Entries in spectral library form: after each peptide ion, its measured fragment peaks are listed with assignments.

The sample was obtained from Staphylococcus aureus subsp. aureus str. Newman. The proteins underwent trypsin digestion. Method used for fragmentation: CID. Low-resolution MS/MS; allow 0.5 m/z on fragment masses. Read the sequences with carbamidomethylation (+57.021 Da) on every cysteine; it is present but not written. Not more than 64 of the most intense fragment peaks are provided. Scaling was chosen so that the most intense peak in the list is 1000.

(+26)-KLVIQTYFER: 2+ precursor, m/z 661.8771
mz:333.3 ab:51
mz:349.3 ab:38
mz:417.3 ab:61
mz:448.3 ab:49
mz:452.5 ab:45 ion:a4
mz:480.4 ab:56 ion:b4
mz:515.3 ab:45
mz:546.7 ab:73
mz:569.6 ab:33
mz:589.0 ab:42
mz:591.5 ab:45 ion:b5-NH3
mz:596.7 ab:34
mz:605.0 ab:80
mz:606.3 ab:35
mz:614.4 ab:83 ion:y4
mz:615.7 ab:53
mz:626.4 ab:38
mz:630.0 ab:38
mz:631.5 ab:47
mz:633.1 ab:63
mz:639.6 ab:52
mz:640.7 ab:82
mz:643.4 ab:196
mz:644.4 ab:211
mz:645.2 ab:62
mz:649.8 ab:120
mz:650.7 ab:54
mz:652.7 ab:266
mz:653.5 ab:1000
mz:696.0 ab:33
mz:702.1 ab:560
mz:709.8 ab:34
mz:715.5 ab:153 ion:y5
mz:719.7 ab:130
mz:725.8 ab:279
mz:734.6 ab:39
mz:749.5 ab:153
mz:764.6 ab:65
mz:765.7 ab:234
mz:766.4 ab:58
mz:768.8 ab:43
mz:769.6 ab:62
mz:787.2 ab:287
mz:793.7 ab:54
mz:798.2 ab:104
mz:805.6 ab:40
mz:820.4 ab:180
mz:842.8 ab:149
mz:843.5 ab:273 ion:y6
mz:844.6 ab:48 ion:y6 M+1
mz:845.8 ab:37
mz:846.5 ab:212
mz:853.7 ab:39
mz:865.3 ab:62
mz:866.2 ab:33
mz:875.3 ab:42
mz:878.8 ab:35
mz:884.7 ab:39
mz:956.6 ab:316 ion:y7
mz:1052.4 ab:89
mz:1053.4 ab:35
mz:1055.7 ab:388 ion:y8
mz:1056.7 ab:45 ion:y8 M+1
mz:1168.8 ab:157 ion:y9
Match confidence: good, 85%

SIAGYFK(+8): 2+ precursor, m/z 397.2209
mz:128.1 ab:13
mz:173.1 ab:289 ion:a2
mz:201.0 ab:162 ion:b2
mz:272.1 ab:29 ion:b3
mz:353.5 ab:10
mz:365.6 ab:14
mz:369.3 ab:17
mz:372.0 ab:12
mz:374.0 ab:13
mz:374.7 ab:68
mz:379.4 ab:52
mz:380.2 ab:14
mz:381.8 ab:21
mz:384.7 ab:12
mz:385.5 ab:15
mz:388.0 ab:91 ion:prec-H2O^2
mz:388.8 ab:66
mz:474.7 ab:11
mz:486.3 ab:26
mz:510.4 ab:24
mz:518.3 ab:12
mz:521.3 ab:13
mz:522.3 ab:73 ion:y4
mz:543.3 ab:13
mz:544.3 ab:12
mz:545.5 ab:13
mz:592.4 ab:90
mz:593.3 ab:1000 ion:y5
mz:665.4 ab:12
Match confidence: good, 90%